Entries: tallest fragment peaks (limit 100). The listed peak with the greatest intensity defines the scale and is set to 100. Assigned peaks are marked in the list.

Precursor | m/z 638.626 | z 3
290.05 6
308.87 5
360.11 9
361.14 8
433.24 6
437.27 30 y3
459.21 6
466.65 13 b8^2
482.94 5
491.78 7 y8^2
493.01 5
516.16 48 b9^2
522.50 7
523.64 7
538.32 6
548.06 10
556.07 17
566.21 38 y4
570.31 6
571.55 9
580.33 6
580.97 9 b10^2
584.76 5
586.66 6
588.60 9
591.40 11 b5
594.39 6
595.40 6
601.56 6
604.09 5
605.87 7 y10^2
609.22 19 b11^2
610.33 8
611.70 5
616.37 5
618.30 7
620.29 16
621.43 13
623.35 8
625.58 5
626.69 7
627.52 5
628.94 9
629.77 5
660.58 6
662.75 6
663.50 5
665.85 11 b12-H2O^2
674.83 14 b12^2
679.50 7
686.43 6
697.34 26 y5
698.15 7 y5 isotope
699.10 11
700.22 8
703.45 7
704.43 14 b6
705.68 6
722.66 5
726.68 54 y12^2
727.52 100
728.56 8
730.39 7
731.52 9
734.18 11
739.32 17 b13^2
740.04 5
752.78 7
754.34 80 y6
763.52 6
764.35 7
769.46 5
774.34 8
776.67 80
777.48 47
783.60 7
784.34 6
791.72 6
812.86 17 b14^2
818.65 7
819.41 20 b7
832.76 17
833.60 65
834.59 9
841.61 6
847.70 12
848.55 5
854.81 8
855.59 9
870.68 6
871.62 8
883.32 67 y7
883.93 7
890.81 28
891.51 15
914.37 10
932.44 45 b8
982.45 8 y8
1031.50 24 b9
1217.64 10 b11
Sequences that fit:
1) TMQTELDLVEGMEFDR [99%]
Elemental formula: C80H128N20O30S2; Theoretical neutral mass: 1912.8547 Da; Source protein: Chaperonin GroEL (groEL, A0A1M5YVS5); Residues: 180-195; Organism: Butyrivibrio fibrisolvens; Order taken from the database: T1-T4, D15-R16

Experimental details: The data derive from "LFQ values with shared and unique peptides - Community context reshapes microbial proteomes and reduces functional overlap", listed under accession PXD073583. Recorded for this sample: medium: YCFA medium. Peptides were produced with trypsin as the protease. The method of fragmentation was CID. The fragment scans are low resolution (about ±0.5 m/z).